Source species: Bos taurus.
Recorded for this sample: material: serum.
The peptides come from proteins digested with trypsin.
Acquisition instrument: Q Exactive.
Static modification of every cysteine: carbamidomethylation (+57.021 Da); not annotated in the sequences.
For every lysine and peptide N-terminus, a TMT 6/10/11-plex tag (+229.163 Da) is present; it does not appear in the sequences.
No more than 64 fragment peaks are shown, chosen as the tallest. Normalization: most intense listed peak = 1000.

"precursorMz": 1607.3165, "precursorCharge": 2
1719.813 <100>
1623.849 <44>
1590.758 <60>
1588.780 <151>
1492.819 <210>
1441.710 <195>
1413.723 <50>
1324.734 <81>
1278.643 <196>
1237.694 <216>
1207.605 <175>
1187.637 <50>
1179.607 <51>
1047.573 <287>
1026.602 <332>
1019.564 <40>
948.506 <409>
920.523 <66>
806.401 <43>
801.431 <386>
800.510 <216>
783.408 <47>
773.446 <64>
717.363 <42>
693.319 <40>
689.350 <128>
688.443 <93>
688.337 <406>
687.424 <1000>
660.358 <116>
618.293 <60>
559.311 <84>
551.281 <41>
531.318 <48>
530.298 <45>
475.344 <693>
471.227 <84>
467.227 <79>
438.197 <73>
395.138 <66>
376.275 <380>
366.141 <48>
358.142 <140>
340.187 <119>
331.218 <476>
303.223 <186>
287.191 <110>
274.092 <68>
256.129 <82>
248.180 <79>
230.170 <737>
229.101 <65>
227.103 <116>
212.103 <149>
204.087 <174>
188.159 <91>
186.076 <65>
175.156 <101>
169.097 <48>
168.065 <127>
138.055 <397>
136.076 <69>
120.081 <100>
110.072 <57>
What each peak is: 120.081 Imm-F, 136.076 Imm-Y, 169.097 internal-PA, 212.103 internal-PN, 227.103 internal-PE, 229.101 internal-PM, 230.170 cleaved tag, 256.129 internal-PAS, 303.223 a1, 331.218 b1, 340.187 internal-PEL, 358.142 internal-PME, 376.275 y1, 395.138 internal-CAY, 438.197 internal-PNPE, 467.227 internal-PASPN, 471.227 internal-PMEI, 475.344 y2, 531.318 a3, 551.281 internal-PNPEL, 559.311 b3, 618.293 internal-PMEIF, 687.424 y4, 717.363 internal-PMEIFV, 773.446 a5, 800.510 y5, 801.431 b5, 948.506 b6, 1026.602 y7, 1047.573 b7, 1179.607 a8, 1207.605 b8, 1237.694 y9, 1278.643 b9, 1324.734 y10, 1441.710 b10, 1492.819 y12, 1588.780 b11, 1623.849 y13, 1719.813 b12
Ranked matches:
1. TPMEIFVCAYFMPASPNPELPDVK as its M+2 isotope, probability 99%
PTMs: only the fixed ones; Theoretical neutral mass: 3210.6209 Da; Matched intensity: 76%; Backbone bonds with an ion: 17 of 23; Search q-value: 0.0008; Residues the ladder does not order: P2-M3, E4-I5, P13-A14, P16-N17, P18-E19, P21-D22